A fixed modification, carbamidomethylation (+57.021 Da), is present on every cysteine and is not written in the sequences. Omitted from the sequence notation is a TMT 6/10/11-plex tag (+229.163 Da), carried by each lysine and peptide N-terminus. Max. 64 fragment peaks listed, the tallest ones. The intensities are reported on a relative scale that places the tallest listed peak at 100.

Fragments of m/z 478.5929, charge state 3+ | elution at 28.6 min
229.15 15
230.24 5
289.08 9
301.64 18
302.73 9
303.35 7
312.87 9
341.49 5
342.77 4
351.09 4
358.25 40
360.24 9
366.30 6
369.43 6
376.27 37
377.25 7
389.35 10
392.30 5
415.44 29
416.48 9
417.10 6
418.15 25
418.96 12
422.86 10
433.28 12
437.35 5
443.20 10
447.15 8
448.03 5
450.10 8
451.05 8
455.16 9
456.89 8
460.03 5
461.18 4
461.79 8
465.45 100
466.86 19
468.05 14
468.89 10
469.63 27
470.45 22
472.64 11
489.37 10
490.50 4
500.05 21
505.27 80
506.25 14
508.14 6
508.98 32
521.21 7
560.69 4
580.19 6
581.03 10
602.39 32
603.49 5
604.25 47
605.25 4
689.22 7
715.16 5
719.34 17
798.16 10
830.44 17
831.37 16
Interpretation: LVCLDVSENR
Confidence: firm
Chemical formula: C57[13C]4H105N16[15N]O20S
Precursor error: +1.5 ppm
Share of listed intensity explained: 47%
Protein's organism: Homo sapiens
Order not shown by the fragments: L1-C3, N9-R10
Explained peaks: b6++ = 465.45; y4 = 505.27; y5 = 604.25; b4++ = 358.25; b7++ = 508.98; b3 = 602.39; y3 = 418.15; b5 = 830.44; y6 = 719.34; y4 isotope = 506.25; precursor-H2O+++ = 472.64; y2 = 289.08; y6++ = 360.24; b3 isotope = 603.49; y5 isotope = 605.25

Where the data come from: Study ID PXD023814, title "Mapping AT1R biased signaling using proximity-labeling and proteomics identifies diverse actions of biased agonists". The sample analysed here came from Homo sapiens. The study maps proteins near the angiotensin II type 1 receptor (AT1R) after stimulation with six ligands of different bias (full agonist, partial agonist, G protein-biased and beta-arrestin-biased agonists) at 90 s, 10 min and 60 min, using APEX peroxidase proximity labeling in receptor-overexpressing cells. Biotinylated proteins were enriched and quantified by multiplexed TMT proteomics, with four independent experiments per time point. Recorded for this sample: material: cells (streptavidin-enriched proximity-labeled proteins); genotype: doxycycline-inducible AT1R-APEX overexpression; extract: biotin-streptavidin enrichment; method: TMT multiplexed labeling, Orbitrap. enzyme=trypsin. Fragmentation = CID. Fragment masses are of low resolution, good to about 0.5 m/z.